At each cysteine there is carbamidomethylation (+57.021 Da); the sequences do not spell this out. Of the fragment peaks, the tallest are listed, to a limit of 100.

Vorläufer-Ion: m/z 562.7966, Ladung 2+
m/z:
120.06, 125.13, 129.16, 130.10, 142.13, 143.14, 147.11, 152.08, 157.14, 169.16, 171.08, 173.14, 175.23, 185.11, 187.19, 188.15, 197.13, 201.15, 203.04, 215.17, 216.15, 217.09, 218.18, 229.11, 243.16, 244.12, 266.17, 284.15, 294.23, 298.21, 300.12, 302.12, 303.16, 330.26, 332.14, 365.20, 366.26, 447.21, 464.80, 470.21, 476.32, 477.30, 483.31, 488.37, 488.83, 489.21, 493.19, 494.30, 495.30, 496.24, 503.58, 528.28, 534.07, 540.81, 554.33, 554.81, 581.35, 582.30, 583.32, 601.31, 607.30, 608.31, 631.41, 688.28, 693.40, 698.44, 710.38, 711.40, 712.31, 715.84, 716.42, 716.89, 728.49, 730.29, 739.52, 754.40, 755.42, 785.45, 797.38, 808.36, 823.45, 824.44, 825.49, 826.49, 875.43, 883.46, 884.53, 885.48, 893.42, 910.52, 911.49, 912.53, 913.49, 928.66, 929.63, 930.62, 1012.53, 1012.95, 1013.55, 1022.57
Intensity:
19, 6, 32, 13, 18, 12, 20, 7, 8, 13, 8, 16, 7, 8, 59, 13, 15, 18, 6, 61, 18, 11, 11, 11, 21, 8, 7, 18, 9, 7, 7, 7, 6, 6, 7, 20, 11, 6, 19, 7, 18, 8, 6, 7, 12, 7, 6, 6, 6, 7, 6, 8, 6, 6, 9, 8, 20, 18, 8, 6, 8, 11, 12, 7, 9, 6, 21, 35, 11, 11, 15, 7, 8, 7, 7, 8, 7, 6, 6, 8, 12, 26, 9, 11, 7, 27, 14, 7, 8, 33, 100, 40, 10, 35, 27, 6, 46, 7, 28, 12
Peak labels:
  147.11 y(1)
  218.18 y(2)
  365.20 y(3)
  494.30 y(4)
  581.35 y(5)
  710.38 y(6)
  823.45 y(7)
  910.52 y(8)
  215.17 b(2)
  302.12 b(3)
  631.41 b(6)
  129.16 y(1)-18
  201.15 y(2)-17
  476.32 y(4)-18
  893.42 y(8)-17
  197.13 b(2)-18
  284.15 b(3)-18
  187.19 a(2)
  120.06 imm. F
What it could be: {"LTSLESEFAK": "near certain"}
Modified residues: none | Elemental formula: C50H81N11O18 | Bond coverage: 8 of 9 | Protein match: Exonuclease SbcC (Nmar_0714, A9A4C1) | Protein positions: 367-376 | Taxon: Nitrosopumilus maritimus | Stretches of unproven order: L1-T2

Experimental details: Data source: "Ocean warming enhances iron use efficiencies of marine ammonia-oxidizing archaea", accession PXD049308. The sample under study is from Nitrosopumilus maritimus SCM1. Peptides were generated by digestion with trypsin. Run on Orbitrap Fusion. Fragments were measured at unit resolution, so match them within 0.5 m/z.